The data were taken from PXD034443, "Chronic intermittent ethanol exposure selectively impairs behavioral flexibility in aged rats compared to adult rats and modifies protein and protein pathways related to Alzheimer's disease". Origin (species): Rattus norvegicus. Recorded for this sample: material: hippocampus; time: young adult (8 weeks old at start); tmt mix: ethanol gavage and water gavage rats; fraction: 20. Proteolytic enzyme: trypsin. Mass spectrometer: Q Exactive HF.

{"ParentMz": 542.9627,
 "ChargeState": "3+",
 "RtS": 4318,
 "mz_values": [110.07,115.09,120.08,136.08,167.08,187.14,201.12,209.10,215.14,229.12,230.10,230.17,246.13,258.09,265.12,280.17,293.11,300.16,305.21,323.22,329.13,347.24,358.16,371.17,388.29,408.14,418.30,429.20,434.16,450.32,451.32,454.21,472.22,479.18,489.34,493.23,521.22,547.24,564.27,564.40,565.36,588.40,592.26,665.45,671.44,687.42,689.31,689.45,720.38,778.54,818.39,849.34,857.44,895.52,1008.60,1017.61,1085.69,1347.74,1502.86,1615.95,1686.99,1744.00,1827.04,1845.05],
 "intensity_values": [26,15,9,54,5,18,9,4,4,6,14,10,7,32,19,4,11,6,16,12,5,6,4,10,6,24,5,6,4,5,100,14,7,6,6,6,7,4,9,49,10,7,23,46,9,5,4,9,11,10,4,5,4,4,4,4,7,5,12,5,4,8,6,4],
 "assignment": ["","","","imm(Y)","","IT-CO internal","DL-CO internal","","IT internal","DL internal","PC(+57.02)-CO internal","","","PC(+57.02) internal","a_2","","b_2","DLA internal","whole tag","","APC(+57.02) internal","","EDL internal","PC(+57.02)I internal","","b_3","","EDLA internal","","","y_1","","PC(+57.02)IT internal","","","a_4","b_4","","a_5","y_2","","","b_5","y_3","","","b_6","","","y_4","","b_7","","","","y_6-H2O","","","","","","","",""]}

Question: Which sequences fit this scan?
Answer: YEDLAPC(+57.02)ITLK(+304.21)
Estimated confidence: near certain

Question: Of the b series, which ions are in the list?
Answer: b2, b3, b4, b5, b6 and b7.